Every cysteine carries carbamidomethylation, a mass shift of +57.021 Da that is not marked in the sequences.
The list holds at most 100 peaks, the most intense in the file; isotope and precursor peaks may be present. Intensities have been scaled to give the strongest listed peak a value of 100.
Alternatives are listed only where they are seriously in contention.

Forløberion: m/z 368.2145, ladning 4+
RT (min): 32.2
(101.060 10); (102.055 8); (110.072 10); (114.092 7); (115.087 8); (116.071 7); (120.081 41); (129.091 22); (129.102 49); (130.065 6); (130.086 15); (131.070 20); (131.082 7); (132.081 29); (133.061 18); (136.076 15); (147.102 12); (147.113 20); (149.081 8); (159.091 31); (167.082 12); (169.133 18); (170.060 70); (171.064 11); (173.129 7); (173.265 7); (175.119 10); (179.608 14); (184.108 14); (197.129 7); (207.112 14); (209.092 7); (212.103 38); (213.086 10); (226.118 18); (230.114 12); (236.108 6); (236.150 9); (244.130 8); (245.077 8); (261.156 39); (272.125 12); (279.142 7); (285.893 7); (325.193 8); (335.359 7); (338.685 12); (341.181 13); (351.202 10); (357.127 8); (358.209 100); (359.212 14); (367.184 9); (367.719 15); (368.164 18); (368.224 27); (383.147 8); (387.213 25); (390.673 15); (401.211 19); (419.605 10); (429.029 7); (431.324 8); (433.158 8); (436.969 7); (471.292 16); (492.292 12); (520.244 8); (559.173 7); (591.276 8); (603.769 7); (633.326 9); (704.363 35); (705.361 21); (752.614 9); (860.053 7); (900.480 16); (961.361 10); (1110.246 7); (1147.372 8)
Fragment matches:
102.055	imm E
120.081	imm F
129.102	y1-H2O
130.086	y1-NH3
131.082	y2²⁺
147.113	y1
179.608	y3²⁺
236.150	y4²⁺
244.130	y2-NH3
261.156	y2
341.181	y3-NH3
358.209	y3
359.212	y3 isotope
401.211	b7²⁺
471.292	y4
520.244	b4
633.326	b5
704.363	b6
705.361	b6 isotope
900.480	b8
Ranking:
1. FKDEIAPVVIPNK - confident
PTMs: none | Molecular formula: C69H112N16O19 | Precursor error: -0.0 ppm | Intensity explained: 37% | Precursor neutral mass: 1468.829 Da

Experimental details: Proteolysis: trypsin. The instrument was Q Exactive HF, and the fragmentation method was HCD.